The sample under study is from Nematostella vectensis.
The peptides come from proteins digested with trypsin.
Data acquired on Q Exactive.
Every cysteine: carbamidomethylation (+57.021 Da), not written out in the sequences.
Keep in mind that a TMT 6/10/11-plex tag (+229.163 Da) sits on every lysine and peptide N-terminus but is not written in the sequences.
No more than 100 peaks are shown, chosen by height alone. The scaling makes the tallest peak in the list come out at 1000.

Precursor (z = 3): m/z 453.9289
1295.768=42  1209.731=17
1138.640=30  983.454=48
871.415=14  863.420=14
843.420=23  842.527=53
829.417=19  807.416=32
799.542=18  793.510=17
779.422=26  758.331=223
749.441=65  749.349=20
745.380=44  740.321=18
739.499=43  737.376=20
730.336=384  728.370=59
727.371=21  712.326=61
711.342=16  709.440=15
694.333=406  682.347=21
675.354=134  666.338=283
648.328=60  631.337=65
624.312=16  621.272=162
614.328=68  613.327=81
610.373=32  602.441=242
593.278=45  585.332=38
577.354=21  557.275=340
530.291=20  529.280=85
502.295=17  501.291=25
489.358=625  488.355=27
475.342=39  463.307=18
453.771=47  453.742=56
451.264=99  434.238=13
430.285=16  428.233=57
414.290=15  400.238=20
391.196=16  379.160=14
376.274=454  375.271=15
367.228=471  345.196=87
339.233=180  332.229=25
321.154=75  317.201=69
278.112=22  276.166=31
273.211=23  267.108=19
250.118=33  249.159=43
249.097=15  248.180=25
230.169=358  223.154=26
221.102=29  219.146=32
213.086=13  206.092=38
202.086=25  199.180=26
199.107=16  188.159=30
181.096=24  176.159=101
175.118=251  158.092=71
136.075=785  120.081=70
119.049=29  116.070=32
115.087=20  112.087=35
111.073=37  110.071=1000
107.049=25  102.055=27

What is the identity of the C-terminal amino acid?
Lysine, K.

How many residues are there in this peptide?
Its length is 7 residues.

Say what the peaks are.
y1+ +K	376.274
y2+ +L	489.358
y3+ +L	602.441
y4+ +H	739.499
b1+ +D	345.196
b3+ +M(ox)E	621.272
b4+ +H	758.331
b5+ +L	871.415
b2-CH4SO+	428.233
b3-CH4SO+	557.275
b4-CH4SO+	694.333
b4-H2O+	740.321
b5-CH4SO+	807.416
a1+	317.201
a3+	593.278
a4+	730.336
a5+	843.420
Imm-E	102.055
Imm-H	110.071
tag ion	230.169
Imm-H M+1	111.073

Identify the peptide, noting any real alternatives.
- DM(ox)EHLLK, probability 0.95

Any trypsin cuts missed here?
None were missed.

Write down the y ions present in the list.
y1, y2, y3 and y4.